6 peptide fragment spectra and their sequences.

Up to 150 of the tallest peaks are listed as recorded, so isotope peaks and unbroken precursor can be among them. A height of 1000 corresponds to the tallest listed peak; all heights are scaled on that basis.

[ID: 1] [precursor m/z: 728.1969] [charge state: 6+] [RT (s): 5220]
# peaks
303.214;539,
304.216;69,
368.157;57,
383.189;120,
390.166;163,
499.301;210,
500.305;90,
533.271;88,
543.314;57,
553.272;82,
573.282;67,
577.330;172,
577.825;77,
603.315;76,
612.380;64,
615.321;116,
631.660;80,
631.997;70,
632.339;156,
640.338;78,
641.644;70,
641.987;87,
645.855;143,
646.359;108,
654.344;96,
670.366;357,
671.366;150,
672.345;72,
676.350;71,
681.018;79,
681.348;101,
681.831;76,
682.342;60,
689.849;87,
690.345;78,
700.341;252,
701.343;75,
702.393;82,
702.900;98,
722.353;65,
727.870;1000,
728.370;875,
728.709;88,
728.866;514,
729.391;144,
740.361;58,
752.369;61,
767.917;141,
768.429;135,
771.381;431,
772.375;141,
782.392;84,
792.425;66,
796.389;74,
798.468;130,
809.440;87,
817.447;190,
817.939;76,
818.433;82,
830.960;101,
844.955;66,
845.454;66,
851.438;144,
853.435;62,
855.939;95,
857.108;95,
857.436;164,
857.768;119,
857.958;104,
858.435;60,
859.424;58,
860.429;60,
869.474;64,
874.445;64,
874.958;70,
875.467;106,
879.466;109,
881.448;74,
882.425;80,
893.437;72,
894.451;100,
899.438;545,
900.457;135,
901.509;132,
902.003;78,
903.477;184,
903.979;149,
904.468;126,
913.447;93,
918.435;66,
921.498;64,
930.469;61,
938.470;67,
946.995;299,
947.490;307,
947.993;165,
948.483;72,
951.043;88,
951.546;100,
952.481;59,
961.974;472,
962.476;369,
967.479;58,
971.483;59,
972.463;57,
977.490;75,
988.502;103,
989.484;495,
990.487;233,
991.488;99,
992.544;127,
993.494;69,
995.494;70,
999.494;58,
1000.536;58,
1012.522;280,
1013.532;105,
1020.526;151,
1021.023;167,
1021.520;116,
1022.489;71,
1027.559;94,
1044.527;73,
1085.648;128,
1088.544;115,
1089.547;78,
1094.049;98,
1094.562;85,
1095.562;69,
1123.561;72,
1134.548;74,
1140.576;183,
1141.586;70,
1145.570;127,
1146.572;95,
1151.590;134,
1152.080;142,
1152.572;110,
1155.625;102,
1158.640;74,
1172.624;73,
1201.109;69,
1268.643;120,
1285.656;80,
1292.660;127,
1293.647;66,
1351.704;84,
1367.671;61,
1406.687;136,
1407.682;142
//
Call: RLQSGQFGDVGFNPYEPAVDFFSGDVMIHPVTNRPADKR
Confidence in the match: 99%
Fragment ions:
y2	303.214
b9	989.484
b6	670.366
y17²⁺ iso1	947.490
y17²⁺	946.995
b9 iso1	990.487
b7	817.447
y16²⁺	903.477
y10²⁺	577.330
y18²⁺ iso1	1021.023
y17²⁺ iso2	947.993
b8-NH3	857.436
int PYE	390.166
y18²⁺	1020.526
b6 iso1	671.366
y16²⁺ iso1	903.979
y11²⁺	645.855
b13 iso1	1407.682
y13²⁺	767.917
b13	1406.687
y20²⁺	1151.590
b11	1145.570
b12	1292.660
y18²⁺ iso2	1021.520
b10	1088.544
y11²⁺ iso1	646.359
y15²⁺ iso1	875.467
b9 iso2	991.488
y12²⁺ iso1	702.900
y19²⁺	1094.049
b11 iso1	1146.572
y23³⁺	857.108
y12²⁺	702.393
y17³⁺	631.660
b10 iso1	1089.547
y17³⁺ iso1	631.997
y15²⁺	874.958
y21²⁺	1201.109
y2 iso1	304.216
b11²⁺	573.282
y17-NH3²⁺	938.470
b8	874.445
b14²⁺	752.369
b8-NH3 iso1	858.435
b9-H2O	971.483
b9-NH3	972.463

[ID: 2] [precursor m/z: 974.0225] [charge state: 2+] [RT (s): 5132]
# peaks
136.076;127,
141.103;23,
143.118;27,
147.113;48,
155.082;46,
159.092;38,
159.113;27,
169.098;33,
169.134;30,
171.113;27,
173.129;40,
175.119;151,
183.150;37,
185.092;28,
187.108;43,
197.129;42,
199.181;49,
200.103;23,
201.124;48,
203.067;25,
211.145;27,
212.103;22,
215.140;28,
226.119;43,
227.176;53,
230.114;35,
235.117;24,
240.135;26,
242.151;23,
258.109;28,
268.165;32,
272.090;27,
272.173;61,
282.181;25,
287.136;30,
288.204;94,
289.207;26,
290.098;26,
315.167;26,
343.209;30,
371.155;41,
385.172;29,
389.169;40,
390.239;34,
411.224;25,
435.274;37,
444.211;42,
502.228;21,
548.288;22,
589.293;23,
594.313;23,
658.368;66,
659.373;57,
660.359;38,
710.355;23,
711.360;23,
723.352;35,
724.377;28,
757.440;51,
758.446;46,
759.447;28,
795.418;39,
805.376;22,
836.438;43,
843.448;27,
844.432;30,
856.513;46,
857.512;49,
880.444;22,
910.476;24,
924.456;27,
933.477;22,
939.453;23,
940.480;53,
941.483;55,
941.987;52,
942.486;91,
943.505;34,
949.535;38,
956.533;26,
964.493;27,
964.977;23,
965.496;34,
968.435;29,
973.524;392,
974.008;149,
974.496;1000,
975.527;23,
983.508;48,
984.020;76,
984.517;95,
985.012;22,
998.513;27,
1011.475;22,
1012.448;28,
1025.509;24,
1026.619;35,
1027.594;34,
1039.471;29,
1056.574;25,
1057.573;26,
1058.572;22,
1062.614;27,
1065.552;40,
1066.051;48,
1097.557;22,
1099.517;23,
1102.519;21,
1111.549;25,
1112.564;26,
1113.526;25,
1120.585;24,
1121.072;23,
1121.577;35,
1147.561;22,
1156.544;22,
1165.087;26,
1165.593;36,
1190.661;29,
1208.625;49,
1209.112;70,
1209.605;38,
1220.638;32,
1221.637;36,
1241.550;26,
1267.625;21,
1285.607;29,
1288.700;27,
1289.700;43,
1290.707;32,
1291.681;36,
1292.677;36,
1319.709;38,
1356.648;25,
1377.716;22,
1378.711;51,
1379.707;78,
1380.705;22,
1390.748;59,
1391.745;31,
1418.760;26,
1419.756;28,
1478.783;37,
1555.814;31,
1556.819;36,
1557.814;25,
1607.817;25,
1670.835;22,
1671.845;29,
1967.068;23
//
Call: SVQEIAEQLLLENHPAR
Confidence in the match: 98%
Fragment ions:
y1	175.119
y12	1390.748
y7	836.438
b2	187.108
b4	444.211
y11	1319.709
y8	949.535
y11²⁺	660.359
y6	723.352
p-NH3²⁺	965.496
b2-H2O	169.098
y12 iso1	1391.745
y3	343.209
y10	1190.661
a2	159.113
y9	1062.614
b9	998.513
b3	315.167
y5	594.313

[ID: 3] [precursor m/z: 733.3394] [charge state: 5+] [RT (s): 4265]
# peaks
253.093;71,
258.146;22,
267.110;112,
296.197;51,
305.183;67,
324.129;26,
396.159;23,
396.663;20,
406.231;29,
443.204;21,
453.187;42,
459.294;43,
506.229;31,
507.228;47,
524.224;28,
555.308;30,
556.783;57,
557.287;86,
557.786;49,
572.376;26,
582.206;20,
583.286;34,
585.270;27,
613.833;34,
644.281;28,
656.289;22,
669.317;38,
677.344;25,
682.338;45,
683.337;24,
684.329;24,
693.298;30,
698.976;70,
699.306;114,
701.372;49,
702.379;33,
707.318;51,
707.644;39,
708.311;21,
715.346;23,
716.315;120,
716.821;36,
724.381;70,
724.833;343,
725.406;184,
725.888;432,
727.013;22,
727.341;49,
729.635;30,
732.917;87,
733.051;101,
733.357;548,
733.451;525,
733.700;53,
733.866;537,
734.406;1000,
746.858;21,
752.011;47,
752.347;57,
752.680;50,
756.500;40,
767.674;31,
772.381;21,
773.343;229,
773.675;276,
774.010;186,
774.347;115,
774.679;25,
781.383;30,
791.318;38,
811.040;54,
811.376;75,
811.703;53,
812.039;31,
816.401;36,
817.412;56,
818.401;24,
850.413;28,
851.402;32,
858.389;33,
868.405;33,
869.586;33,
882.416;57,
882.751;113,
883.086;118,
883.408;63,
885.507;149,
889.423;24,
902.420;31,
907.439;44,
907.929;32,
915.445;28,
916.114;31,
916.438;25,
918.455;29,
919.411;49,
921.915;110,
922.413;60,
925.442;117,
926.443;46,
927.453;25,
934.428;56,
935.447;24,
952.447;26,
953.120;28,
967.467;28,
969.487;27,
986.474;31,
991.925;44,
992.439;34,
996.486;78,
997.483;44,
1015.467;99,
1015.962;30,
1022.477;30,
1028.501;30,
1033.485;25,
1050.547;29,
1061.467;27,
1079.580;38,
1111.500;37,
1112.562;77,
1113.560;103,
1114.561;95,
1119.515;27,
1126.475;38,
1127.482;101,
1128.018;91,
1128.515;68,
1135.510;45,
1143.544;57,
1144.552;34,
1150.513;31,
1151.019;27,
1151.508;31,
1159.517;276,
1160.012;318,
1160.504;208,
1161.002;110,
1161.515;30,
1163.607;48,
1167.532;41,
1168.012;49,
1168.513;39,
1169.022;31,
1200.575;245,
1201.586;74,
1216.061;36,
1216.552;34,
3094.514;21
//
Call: AQWGSNM[+15.9949]QVTLIPTHDSEVM[+15.9949]REWYQETHEK
Confidence in the match: 90%
Fragment ions:
y18²⁺ iso1	1160.012
y18³⁺ iso1	773.675
y18²⁺	1159.517
y18³⁺	773.343
y18²⁺ iso2	1160.504
y18³⁺ iso2	774.010
y21³⁺ iso2	883.086
y18³⁺ iso3	774.347
y21³⁺ iso1	882.751
y18²⁺ iso3	1161.002
y19³⁺ iso1	811.376
y21³⁺	882.416
y7	934.428
y19³⁺	811.040
y16³⁺	707.318
y15²⁺	991.925
b7	791.318
y19²⁺	1216.061
y19²⁺ iso1	1216.552
y18-H2O²⁺	1150.513
y22³⁺	915.445
b6	644.281
y18-H2O²⁺ iso1	1151.019
b16-H2O²⁺	889.423
y2-H2O	258.146
b4	443.204

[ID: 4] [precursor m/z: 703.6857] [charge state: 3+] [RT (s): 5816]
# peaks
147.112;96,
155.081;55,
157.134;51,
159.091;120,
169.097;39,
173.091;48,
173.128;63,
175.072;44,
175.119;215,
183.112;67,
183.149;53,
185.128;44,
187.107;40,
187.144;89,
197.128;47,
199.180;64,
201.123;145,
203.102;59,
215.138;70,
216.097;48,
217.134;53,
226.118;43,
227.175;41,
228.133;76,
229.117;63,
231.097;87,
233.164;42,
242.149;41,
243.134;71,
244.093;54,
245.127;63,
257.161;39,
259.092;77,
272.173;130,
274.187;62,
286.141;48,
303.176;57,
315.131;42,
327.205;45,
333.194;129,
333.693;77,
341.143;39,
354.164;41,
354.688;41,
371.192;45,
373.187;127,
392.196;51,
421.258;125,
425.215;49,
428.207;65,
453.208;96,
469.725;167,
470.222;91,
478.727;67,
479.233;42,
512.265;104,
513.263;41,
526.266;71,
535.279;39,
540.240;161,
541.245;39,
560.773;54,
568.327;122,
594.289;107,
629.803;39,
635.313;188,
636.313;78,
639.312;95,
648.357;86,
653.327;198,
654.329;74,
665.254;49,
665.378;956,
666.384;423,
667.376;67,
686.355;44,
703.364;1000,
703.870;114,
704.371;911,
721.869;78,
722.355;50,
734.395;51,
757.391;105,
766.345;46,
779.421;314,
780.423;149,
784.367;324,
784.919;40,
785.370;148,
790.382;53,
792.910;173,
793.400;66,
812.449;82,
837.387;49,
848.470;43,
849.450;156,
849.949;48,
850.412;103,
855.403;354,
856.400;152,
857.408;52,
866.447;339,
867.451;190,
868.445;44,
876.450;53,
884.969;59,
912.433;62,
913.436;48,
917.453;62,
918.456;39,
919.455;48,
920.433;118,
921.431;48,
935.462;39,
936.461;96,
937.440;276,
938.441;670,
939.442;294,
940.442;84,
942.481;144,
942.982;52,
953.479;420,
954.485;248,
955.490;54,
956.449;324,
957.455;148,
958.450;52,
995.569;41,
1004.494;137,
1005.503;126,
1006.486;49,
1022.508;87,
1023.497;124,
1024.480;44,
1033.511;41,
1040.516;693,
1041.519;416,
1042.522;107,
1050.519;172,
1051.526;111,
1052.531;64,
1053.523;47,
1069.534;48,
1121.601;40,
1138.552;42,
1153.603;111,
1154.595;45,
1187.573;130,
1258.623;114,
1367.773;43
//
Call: DSLHSLMATLSSSNPFFVR
Confidence in the match: 99%
Fragment ions:
y5	665.378
y9	1040.516
b9-H2O	938.441
y5 iso1	666.384
y8	953.479
y9 iso1	1041.519
b8	855.403
y7	866.447
b7	784.367
b9	956.449
y6	779.421
b9-H2O iso1	939.442
y8 iso1	954.485
y1	175.119
b6	653.327
y7 iso1	867.451
b6-H2O	635.313
b9-H2O²⁺	469.725
b5	540.240
b8 iso1	856.400
y6 iso1	780.423
b7 iso1	785.370
b9 iso1	957.455
int SL	201.123
y5²⁺	333.194
y3	421.258
y9-NH3	1023.497
y4	568.327
y10	1153.603
y9 iso2	1042.522
b4	453.208
y8-NH3	936.461
int TL-CO	187.144
y9-H2O	1022.508
y5-NH3	648.357
b9-H2O iso2	940.442
b6-H2O iso1	636.313
y5²⁺ iso1	333.693
b6 iso1	654.329
b10-H2O²⁺	526.266
int TL	215.138
int SL-H2O	183.112
b9²⁺	478.727
b8²⁺	428.207
int SL-CO	173.128
int PF	245.127
y2	274.187
int AT-H2O	155.081
y8 iso2	955.490
int PF-CO	217.134
b9 iso2	958.450
b8 iso2	857.408
int PFF	392.196
b8-H2O	837.387
y7-NH3²⁺	425.215
b10	1069.534
int AT	173.091
int TL-H2O	197.128
b7-H2O	766.345
a2	175.072
b9²⁺ iso1	479.233
b11-H2O	1138.552
y8-H2O	935.462
y2-NH3	257.161
b5 iso1	541.245
b10²⁺	535.279

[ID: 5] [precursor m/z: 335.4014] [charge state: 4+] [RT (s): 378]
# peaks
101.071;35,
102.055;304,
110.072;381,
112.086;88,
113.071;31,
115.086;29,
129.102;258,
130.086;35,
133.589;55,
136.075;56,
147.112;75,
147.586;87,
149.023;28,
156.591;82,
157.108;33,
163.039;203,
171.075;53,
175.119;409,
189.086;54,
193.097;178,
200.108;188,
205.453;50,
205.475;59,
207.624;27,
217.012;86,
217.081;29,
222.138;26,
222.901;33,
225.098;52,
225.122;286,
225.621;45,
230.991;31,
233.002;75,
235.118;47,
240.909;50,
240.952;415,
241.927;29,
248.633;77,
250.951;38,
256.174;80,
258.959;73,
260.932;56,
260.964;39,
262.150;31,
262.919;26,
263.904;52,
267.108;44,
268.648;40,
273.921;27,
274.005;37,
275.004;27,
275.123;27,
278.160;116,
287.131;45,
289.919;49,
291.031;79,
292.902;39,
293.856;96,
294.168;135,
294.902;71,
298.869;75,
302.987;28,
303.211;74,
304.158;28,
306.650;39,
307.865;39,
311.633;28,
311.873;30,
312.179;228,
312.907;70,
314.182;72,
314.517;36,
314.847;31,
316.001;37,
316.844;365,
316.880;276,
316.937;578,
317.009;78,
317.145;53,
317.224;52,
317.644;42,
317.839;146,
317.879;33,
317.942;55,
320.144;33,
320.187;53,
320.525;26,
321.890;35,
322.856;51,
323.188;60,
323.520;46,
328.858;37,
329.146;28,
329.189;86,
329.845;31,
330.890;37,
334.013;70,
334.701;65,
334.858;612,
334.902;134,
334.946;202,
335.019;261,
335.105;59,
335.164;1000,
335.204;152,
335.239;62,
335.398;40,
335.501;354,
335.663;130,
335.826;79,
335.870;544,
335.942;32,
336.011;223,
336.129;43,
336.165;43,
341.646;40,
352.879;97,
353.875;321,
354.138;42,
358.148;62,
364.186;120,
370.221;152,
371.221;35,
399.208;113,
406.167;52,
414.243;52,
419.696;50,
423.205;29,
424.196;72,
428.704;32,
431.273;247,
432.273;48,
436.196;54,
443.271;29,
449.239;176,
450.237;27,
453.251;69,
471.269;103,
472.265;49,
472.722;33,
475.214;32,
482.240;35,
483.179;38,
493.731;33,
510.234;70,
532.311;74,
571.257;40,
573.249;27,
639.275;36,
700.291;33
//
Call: RHESEEGDSHR
Confidence in the match: 99%
Fragment ions:
y1	175.119
immonium H	110.072
immonium E	102.055
y2	312.179
y3²⁺	200.108
b2	294.168
y3	399.208
immonium R-NH3	112.086
b2²⁺	147.586
y2²⁺	156.591
b4	510.234
y7-H2O²⁺	406.167
y5	571.257
p⁴⁺	335.398
y6-H2O²⁺	341.646
p-H2O⁴⁺	330.890
b5	639.275
b5²⁺	320.144
y6	700.291
y1-H2O	157.108
b3	423.205
b5-NH3²⁺	311.633

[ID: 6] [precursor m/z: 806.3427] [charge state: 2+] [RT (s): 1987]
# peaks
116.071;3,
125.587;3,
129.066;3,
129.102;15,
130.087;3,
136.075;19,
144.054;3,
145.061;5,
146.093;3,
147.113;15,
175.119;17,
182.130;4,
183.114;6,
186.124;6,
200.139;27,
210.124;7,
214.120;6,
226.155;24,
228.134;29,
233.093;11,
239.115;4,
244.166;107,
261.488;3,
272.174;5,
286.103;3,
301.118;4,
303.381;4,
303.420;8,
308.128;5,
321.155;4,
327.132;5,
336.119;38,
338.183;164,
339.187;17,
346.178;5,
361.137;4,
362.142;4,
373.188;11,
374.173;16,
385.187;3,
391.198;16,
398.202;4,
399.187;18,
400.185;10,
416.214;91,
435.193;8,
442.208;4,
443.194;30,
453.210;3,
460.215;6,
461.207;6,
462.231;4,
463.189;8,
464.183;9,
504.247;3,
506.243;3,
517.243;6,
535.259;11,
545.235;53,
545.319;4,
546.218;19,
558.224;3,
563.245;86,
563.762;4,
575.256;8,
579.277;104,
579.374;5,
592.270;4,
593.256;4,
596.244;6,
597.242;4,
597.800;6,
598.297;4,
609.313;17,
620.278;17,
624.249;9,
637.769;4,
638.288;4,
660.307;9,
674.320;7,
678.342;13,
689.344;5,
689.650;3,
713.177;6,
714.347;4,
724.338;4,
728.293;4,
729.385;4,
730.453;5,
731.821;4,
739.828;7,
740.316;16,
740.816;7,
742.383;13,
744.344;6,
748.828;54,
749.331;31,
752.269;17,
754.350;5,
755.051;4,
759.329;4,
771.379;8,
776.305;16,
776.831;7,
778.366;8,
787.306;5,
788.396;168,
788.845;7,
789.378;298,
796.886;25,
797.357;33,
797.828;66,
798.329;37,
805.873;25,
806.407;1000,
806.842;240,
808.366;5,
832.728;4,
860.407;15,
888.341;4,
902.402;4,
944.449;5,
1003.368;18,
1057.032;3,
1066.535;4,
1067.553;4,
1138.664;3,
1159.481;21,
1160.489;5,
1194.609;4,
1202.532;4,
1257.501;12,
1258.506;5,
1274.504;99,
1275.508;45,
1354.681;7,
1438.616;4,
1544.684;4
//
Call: DQENHYTDRDYR
Confidence in the match: 99%
Fragment ions:
y2	338.183
b10	1274.504
p-NH3²⁺	797.828
y11²⁺	748.828
b10 iso1	1275.508
p-NH3²⁺ iso1	798.329
y11²⁺ iso1	749.331
b9	1159.481
immonium Y	136.075
b8	1003.368
y4	609.313
y1	175.119
y9²⁺	620.278
y2 iso1	339.187
y11-NH3²⁺	740.316
y3-H2O	435.193
y11-H2O²⁺	739.828
y11-NH3²⁺ iso1	740.816
y6-NH3	808.366
b9 iso1	1160.489
b6	787.306
y5	724.338
b7	888.341
y2-NH3	321.155
y3	453.210

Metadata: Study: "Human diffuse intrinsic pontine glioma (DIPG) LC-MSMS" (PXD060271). Species of origin: Homo sapiens. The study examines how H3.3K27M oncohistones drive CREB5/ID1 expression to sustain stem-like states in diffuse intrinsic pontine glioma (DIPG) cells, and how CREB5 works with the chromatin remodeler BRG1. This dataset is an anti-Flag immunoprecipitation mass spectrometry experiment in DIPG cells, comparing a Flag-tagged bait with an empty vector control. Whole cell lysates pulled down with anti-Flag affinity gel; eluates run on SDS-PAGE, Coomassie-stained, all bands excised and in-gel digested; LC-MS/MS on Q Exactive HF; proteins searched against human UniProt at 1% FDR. Experimental condition: material: cells; extract: anti-Flag immunoprecipitation. Proteins were proteolysed with trypsin. Instrument: Q Exactive HF (fragmentation by HCD).